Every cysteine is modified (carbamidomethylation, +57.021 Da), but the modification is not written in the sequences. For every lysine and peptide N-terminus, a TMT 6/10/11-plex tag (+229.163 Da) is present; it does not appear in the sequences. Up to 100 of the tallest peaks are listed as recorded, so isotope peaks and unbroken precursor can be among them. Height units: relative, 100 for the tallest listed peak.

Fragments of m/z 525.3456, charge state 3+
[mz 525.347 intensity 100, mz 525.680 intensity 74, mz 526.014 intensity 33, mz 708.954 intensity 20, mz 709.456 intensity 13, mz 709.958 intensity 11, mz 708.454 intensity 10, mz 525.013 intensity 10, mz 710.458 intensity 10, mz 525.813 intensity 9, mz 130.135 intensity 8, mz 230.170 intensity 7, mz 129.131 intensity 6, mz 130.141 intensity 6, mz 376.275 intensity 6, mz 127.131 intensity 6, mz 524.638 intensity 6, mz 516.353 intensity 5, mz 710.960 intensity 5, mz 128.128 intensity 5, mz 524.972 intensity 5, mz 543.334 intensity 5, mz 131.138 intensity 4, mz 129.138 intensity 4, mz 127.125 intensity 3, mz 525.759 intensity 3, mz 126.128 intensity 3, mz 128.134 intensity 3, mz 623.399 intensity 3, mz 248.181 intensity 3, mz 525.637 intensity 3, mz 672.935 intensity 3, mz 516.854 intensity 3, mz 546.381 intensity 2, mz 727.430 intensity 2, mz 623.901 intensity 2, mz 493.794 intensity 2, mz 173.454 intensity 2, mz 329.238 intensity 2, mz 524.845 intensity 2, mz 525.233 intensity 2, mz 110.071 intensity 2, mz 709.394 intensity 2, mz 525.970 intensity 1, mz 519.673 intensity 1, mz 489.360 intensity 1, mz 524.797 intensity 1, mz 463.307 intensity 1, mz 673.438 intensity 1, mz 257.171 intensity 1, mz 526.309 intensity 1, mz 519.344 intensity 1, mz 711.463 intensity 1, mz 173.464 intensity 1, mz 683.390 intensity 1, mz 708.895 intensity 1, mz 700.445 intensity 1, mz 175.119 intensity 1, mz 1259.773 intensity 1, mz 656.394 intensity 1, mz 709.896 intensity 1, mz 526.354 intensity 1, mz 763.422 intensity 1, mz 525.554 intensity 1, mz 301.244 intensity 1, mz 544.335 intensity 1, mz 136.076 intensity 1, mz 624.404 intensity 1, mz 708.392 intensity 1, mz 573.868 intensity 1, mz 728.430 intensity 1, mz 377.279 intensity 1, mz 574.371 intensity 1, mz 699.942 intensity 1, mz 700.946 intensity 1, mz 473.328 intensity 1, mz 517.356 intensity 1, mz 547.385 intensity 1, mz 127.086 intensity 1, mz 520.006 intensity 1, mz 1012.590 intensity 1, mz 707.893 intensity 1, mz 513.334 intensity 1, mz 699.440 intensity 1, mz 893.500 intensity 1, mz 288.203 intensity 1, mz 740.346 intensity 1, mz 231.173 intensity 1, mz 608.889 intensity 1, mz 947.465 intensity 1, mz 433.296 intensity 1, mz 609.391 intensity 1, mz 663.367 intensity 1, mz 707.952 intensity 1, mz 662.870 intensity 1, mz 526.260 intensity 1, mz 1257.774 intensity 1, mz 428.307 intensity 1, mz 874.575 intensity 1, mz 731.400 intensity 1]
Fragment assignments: 126.13: tag reporter; 127.13: tag reporter; 127.13: tag reporter; 128.13: tag reporter; 128.13: tag reporter; 129.13: tag reporter; 129.14: tag reporter; 130.14: tag reporter; 130.14: tag reporter; 131.14: tag reporter; 230.17: cleaved tag; 231.17: cleaved tag M+1; 301.24: a1; 329.24: b1; 376.28: y1; 377.28: y1 M+1; 428.31: b2; 516.35: y5 2+; 516.85: y5 2+ M+1; 517.36: y5 2+ M+2; 519.34: precursor-H2O 3+; 519.67: precursor-NH3 3+; 520.01: precursor-NH3 3+ M+1; 525.35: precursor 3+; 525.68: precursor 3+ M+1; 543.33: b3; 544.34: b3 M+1; 573.87: y6 2+; 574.37: y6 2+ M+1; 623.40: y7 2+; 623.90: y7 2+ M+1; 624.40: y7 2+ M+2
Suggested sequence: VVDLANKK, probability 99%
PTMs: only the fixed ones
Elemental formula: C63[13C]12H131N14[15N]3O18
Monoisotopic mass: 1573.0172 Da
Precursor error: -1.4 ppm
Share of listed intensity explained: 57%
Taxon: Homo sapiens
Measured neutral mass: 1573.015 Da
Residues the ladder does not order: L4-K7

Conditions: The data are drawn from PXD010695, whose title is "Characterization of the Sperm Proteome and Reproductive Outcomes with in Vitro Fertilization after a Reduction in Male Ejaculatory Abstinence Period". Species sampled: Homo sapiens. The sample: material: sperm from semen; clinical group: normal. The peptides come from proteins digested with trypsin. Mass spectrometer Orbitrap Fusion, fragmentation HCD.